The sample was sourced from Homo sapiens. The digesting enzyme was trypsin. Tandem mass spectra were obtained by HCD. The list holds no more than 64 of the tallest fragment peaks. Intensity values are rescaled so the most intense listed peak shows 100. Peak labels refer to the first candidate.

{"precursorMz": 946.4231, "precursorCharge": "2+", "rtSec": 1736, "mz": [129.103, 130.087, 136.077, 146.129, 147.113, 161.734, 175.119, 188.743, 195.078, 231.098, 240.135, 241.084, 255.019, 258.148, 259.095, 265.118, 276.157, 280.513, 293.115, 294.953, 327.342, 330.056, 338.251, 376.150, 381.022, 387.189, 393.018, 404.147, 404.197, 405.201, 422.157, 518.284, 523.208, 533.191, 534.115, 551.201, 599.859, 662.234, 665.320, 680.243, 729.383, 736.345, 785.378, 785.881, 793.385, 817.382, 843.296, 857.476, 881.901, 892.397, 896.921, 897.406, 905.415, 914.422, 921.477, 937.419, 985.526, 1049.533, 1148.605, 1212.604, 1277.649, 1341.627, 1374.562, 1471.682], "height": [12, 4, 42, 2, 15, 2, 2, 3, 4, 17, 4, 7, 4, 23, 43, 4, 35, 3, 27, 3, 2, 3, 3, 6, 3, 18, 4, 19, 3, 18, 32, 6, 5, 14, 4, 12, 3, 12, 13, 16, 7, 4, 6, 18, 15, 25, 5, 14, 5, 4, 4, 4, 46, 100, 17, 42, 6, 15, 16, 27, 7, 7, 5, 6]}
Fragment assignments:
mz,ion
147.113,y1 +K
276.157,y2 +E
405.201,y3 +E
518.284,y4 +I
665.320,y5 +M(+15.99)
793.385,y6 +Q
921.477,y7 +K
1049.533,y8 +Q
1212.604,y9 +Y
1341.627,y10 +E
817.382,y12^2 +YE
881.901,y13^2 +E
259.095,b2 +EE
422.157,b3 +Y
551.201,b4 +E
680.243,b5 +E
1374.562,b10
129.103,y1-18
130.087,y1-17
258.148,y2-18
387.189,y3-18
729.383,y6-64
857.476,y7-64
1148.605,y9-64
1277.649,y10-64
785.378,y12-64^2
241.084,b2-18
404.147,b3-18
533.191,b4-18
662.234,b5-18
231.098,a2
523.208,a4
914.422,parent-64^2
937.419,parent-18^2
265.118,int. EY-28
293.115,int. EY
404.197,int. KQM(+15.99)
136.077,imm. Y
Candidates, best first:
#1 EEYEEYQKQM(+15.99)IEEK, firm
Calculated monoisotopic mass: 1890.8193 Da; Precursor mass error: +6.5 ppm; Matched intensity: 82%; Cleavages seen: 13 of 13; From protein: Complexin-4 (CPLX4, Q7Z7G2); Protein positions: 43-56; Species: Homo sapiens; Order not shown by the fragments: none